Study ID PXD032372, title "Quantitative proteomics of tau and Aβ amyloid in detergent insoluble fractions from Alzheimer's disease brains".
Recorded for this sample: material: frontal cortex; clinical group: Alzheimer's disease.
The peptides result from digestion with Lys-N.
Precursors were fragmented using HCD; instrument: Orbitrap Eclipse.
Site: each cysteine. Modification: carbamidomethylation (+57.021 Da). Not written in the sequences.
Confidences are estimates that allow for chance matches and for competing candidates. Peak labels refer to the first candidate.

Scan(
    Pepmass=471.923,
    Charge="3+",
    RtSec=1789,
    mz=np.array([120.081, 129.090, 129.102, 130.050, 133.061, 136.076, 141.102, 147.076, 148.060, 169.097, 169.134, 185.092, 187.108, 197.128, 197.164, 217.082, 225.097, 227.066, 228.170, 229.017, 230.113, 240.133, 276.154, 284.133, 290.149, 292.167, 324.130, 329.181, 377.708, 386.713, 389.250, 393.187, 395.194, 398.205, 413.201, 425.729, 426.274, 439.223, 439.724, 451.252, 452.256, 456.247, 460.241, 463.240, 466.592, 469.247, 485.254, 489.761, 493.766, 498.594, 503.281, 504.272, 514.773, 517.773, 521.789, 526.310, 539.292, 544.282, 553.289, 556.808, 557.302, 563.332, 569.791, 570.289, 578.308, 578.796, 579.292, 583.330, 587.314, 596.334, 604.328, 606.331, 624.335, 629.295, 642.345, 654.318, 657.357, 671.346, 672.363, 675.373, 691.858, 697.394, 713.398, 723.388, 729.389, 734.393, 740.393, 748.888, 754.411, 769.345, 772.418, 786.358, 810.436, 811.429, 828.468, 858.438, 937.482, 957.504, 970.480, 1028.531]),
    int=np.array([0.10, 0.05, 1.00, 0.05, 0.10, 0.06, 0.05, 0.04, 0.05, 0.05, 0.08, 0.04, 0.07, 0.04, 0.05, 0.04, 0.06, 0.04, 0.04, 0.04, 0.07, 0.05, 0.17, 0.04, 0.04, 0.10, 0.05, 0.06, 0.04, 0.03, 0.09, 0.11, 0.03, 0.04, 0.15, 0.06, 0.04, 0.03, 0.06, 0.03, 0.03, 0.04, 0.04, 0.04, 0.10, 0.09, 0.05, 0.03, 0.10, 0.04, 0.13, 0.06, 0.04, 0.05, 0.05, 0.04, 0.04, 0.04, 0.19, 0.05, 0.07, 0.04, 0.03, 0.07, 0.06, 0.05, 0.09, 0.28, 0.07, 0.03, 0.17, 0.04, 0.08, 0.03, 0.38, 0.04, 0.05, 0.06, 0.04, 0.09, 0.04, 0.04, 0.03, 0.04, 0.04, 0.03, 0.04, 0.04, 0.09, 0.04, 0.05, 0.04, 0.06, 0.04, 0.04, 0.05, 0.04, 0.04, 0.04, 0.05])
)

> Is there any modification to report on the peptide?
Negative.

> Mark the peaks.
148.06 y1 +E, 276.15 y2 +K, 503.28 y5 +GAV, 604.33 y6 +T, 675.37 y7 +A, 772.42 y8 +P, 386.71 y8(2+), 544.28 y11(2+) +VTD, 426.27 b4, 642.35 b6 +TD, 810.44 b8 +PA, 456.25 b9(2+) +T, 130.05 y1-H2O, 657.36 y7-H2O, 329.18 y7-H2O(2+), 754.41 y8-H2O, 377.71 y8-H2O(2+), 970.48 y10-H2O, 624.34 b6-H2O, 230.11 internal-ATG, 398.21 internal-PATGA, 413.20 internal-PVTD

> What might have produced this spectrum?
KTPVTDPATGAVKE 99%

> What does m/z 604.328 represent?
m/z 604.328 is due to y6, that is, the last 6 residues (TGAVKE), charge 1+.

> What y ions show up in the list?
y1, y2, y5, y6, y7, y8 and y11.

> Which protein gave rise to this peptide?
Very long-chain specific acyl-CoA dehydrogenase, mitochondrial (ACADVL, P49748), residues 264 to 277.